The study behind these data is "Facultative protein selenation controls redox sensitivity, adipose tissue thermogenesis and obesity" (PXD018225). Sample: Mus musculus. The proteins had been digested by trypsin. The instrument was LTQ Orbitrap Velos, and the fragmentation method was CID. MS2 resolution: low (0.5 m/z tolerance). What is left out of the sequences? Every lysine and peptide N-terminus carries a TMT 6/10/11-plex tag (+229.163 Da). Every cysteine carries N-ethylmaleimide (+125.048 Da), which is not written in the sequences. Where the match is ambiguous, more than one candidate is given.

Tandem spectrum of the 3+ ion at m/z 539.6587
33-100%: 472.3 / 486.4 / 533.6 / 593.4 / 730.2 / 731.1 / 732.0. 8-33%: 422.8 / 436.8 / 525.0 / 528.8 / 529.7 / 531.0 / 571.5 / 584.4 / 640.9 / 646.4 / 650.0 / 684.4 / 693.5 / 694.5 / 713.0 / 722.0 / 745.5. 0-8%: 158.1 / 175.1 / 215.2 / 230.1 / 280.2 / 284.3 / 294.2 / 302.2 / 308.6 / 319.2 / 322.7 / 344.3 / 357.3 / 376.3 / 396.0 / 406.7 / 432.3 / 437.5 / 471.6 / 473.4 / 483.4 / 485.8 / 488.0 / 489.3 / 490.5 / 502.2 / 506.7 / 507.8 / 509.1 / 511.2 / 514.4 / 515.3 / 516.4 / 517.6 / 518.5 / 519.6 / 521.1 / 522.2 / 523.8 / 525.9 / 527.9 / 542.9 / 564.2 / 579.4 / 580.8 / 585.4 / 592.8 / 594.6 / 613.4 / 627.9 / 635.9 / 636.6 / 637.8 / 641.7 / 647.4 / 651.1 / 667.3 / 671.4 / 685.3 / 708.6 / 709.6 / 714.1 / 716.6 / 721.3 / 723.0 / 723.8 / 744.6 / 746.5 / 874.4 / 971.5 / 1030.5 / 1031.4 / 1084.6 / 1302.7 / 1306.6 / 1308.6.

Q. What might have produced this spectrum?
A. KGCVITISGR
Certainty: 0.99
Close rivals: none

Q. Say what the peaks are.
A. 175.1 (y1); 215.2 (y2-NH3); 302.2 (y3-NH3); 319.2 (y3); 432.3 (y4); 436.8 (b3^2+); 486.4 (b4^2+); 542.9 (b5^2+); 584.4 (b6-H2O^2+); 593.4 (b6^2+); 640.9 (b7-H2O^2+); 646.4 (y6); 647.4 (y6 M+1); 650.0 (b7^2+); 684.4 (b8-H2O^2+); 693.5 (b8^2+); 713.0 (b9-H2O^2+); 722.0 (b9^2+); 745.5 (y7); 746.5 (y7 M+1); 971.5 (b4); 1030.5 (y9); 1031.4 (y9 M+1); 1084.6 (b5)